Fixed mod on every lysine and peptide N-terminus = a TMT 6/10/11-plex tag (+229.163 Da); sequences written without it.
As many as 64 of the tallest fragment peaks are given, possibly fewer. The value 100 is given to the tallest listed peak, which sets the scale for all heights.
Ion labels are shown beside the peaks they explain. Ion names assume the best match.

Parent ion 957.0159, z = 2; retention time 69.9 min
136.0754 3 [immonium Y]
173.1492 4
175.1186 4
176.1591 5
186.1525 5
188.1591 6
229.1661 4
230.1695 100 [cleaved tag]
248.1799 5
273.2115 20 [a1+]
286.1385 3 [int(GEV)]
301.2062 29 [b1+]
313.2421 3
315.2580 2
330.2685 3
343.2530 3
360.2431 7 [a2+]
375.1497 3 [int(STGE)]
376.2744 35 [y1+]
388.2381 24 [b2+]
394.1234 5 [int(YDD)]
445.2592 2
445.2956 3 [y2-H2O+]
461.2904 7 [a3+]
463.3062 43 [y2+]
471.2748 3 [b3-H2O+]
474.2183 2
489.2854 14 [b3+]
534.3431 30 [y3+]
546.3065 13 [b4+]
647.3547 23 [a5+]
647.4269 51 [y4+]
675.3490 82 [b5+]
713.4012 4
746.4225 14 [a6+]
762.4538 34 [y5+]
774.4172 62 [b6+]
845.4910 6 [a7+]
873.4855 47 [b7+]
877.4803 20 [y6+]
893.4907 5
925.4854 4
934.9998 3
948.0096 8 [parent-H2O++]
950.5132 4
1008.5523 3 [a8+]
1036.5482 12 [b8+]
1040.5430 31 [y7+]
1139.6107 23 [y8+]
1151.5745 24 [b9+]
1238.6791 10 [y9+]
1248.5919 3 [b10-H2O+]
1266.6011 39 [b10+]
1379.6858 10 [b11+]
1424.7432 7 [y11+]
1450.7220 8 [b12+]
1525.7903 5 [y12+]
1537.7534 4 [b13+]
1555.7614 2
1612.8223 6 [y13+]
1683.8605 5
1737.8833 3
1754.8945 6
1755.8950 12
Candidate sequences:
- ASTGEVVYDDLASK, 99%
PTMs: only the fixed ones
Molecular formula: C78[13C]8H139N17[15N]2O29
Theoretical neutral mass: 1912.0195 Da
Precursor mass error: -1.2 ppm

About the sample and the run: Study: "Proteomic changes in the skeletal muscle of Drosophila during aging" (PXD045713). The analysed material came from Drosophila melanogaster. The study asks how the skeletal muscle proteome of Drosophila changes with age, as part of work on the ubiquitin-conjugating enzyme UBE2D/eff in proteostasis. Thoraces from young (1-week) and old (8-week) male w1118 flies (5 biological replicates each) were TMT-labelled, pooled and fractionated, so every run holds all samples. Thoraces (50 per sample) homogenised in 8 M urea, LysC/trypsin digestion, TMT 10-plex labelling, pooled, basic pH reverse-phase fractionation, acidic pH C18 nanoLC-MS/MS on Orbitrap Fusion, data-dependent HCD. The sample: run type: fraction series; strain: w1118; material: thorax (skeletal muscle), male; mixed conditions: age 1 week and 8 weeks; fraction: 5. The peptides result from digestion with trypsin. Acquired on Orbitrap Fusion with HCD.